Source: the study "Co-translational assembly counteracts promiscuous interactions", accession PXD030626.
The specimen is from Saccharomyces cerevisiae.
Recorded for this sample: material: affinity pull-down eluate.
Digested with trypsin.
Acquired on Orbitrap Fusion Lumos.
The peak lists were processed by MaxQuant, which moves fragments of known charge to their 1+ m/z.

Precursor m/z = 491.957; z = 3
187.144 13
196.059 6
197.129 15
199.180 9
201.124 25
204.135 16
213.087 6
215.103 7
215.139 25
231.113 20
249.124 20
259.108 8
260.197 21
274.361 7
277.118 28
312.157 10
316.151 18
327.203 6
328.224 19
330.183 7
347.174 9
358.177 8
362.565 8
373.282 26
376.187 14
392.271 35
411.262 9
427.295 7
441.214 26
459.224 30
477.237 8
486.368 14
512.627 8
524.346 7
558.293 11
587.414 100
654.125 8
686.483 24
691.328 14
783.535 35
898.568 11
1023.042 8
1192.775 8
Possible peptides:
#1 EFVTVDPVTIIIK - 99%
Modified residues: none
Share of listed intensity explained: 79%
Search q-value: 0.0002
Species: Saccharomyces cerevisiae
Residues the ladder does not order: E1-F2, I12-K13
Fragment annotation:
- y2+, 260.197
- y3+, 373.282
- y3++, 187.144
- y4+, 486.368
- y5+, 587.414
- y6+, 686.483
- y7+, 783.535
- y7++, 392.271
- y8+, 898.568
- b2+, 277.118
- b3+, 376.187
- b4+, 477.237
- b6+, 691.328
- b2-H2O+, 259.108
- b3-H2O+, 358.177
- b4-H2O+, 459.224
- b5-H2O+, 558.293
- a2+, 249.124
- internal PV, 197.129
- internal VT, 201.124
- internal DP, 213.087
- internal VD, 215.103
- internal TI, 215.139
- internal VDP, 312.157
- internal TVD, 316.151
- internal TII, 328.224
- internal PVTI, 411.262
- internal VTII, 427.295
- internal PVTII, 524.346